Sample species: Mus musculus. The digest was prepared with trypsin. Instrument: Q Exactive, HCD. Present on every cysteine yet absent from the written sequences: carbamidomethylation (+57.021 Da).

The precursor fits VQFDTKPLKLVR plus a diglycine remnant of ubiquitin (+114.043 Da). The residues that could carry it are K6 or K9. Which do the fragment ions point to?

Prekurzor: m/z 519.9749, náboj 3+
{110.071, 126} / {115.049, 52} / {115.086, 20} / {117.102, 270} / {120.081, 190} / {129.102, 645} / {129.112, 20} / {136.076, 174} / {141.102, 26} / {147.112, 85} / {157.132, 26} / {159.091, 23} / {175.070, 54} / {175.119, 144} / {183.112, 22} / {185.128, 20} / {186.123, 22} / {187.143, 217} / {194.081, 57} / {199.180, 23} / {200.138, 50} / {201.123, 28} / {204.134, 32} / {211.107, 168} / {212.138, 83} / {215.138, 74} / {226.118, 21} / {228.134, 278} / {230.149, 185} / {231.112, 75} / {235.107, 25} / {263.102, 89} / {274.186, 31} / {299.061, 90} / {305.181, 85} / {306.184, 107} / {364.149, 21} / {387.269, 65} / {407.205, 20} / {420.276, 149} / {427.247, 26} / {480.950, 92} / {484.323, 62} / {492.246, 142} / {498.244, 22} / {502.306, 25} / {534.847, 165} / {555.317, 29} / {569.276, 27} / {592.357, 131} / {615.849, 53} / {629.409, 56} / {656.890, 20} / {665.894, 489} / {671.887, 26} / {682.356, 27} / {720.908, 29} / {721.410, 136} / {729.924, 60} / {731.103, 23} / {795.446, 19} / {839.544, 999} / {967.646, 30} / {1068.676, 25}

Result: site K9, VQFDTKPLK(+114.04)LVR. Agreement with y6^2 at 420.276, y4 at 629.409 and y6 at 839.544 is found for K9 but not for K6.

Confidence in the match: 99%
Peak identities: y1 at 175.12; y2 at 274.19; y3 at 387.27; y4 at 629.41; y6 at 839.54; y6^2 at 420.28; y7 at 967.65; y7^2 at 484.32; y8^2 at 534.85; y9^2 at 592.36; y10^2 at 665.89; y11^2 at 729.92; b2 at 228.13; y10-18^2 at 656.89; y11-17^2 at 721.41; b2-17 at 211.11; a2 at 200.14; int. TK-18 at 212.14; int. TK at 230.15; int. FD-28 at 235.11; int. FD at 263.10; int. FDT at 364.15; int. FDTK at 492.25; Imm-F at 120.08; Imm-R at 129.11